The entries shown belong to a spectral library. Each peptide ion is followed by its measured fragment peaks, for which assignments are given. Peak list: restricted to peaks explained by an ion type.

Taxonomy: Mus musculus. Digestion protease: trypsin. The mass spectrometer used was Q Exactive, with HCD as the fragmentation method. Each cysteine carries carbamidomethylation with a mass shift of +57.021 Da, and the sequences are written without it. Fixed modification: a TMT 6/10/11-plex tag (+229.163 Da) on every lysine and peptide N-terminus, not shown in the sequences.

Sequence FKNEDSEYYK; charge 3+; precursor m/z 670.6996
136.076; 170 = imm. Y
230.170; 1000 = intact tag
376.276; 306 = y1
377.238; 46 = b1
424.773; 49 = b3^2
489.297; 45 = b4^2
539.338; 221 = y2
546.808; 360 = b5^2
590.322; 119 = b6^2
654.847; 156 = b7^2
702.405; 164 = y3
736.376; 89 = b8^2
918.472; 205 = y5
1092.609; 45 = b5
Est. probability: 99%